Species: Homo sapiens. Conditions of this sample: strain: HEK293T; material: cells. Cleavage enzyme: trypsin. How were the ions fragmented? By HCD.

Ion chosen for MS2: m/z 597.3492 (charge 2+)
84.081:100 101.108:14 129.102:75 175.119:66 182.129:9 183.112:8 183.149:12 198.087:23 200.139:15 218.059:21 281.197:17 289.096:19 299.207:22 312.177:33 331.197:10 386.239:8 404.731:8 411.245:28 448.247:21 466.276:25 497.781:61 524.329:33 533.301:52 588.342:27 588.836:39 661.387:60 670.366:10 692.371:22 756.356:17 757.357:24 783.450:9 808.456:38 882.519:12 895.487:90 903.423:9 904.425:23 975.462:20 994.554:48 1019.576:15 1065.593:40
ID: KAVSFHLVHR (0.99)
Modified residues: none; Elemental formula: C55H88N18O12; Mass error: +0.8 ppm; Intensity explained: 76%; Bonds covered: 9 of 9; Protein match: Protein LTV1 homolog (LTV1, Q96GA3); Location: 14-23; Species: Homo sapiens; Precursor neutral mass: 1192.684 Da
Peak assignments:
84.08: imm K-NH3
101.11: a1+
175.12: y1+
182.13: b2-H2O+
183.11: b2-NH3+
200.14: b2+
281.20: b3-H2O+
299.21: b3+
312.18: y2+
331.20: y5++
386.24: b4+
404.73: y6++
411.25: y3+
448.25: y7++
497.78: y8++
524.33: y4+
533.30: b5+
588.34: precursor-H2O++
588.84: precursor-NH3++
661.39: y5+
670.37: b6+
783.45: b7+
808.46: y6+
882.52: b8+
895.49: y7+
994.55: y8+
1019.58: b9+
1065.59: y9+